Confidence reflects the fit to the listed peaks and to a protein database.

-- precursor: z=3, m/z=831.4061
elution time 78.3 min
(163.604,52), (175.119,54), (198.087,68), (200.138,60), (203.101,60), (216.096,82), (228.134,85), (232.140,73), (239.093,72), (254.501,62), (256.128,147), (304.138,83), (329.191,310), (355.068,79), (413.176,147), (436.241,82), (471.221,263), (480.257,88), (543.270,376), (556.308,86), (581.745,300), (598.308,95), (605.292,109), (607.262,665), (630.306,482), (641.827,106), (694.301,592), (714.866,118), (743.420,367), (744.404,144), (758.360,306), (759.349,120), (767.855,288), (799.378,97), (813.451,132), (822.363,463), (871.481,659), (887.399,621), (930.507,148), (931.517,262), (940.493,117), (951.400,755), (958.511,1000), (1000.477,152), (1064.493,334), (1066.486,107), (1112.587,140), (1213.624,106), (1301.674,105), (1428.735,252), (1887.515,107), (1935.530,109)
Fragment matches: 175.119 [y1], 198.087 [QS-H2O internal], 216.096 [QS internal], 232.140 [y2], 256.128 [PGT internal], 304.138 [y5²⁺], 329.191 [b3], 436.241 [b8²⁺], 471.221 [PGTSQ internal], 543.270 [y5-CH4SO], 598.308 [b12-H2O²⁺], 607.262 [y5], 630.306 [y6-CH4SO], 641.827 [b13-H2O²⁺], 694.301 [y6], 714.866 [b14²⁺], 743.420 [b7], 758.360 [y7-CH4SO], 759.349 [y14-NH3²⁺], 767.855 [y14²⁺], 822.363 [y7], 871.481 [b8], 887.399 [y8-CH4SO], 940.493 [b9-H2O], 951.400 [y8], 958.511 [b9], 1064.493 [y9], 1112.587 [b11], 1213.624 [b12], 1428.735 [b14]
Rank 1: TARPFGIQSPGTSQIEQSPMM(ox)GR
Conf.: about even, 50%
Alternative assignments: TARPFGIQSPGTSQIEQSPM(ox)MGR (about even, 50%)
The fragments leave the site open.
Taxon: Mus musculus; Measured neutral mass: 2491.196 Da

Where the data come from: Taxon: Mus musculus. The sample: strain: conditionally immortalized mouse podocyte line; material: differentiated podocytes (cultured cells); treatment: dasatinib; dose: 2 µM; time: 1 h treatment; extract: phosphotyrosine immunoprecipitation, in-gel trypsin digest. Peptides were produced with trypsin as the protease. Instrument | Q Exactive.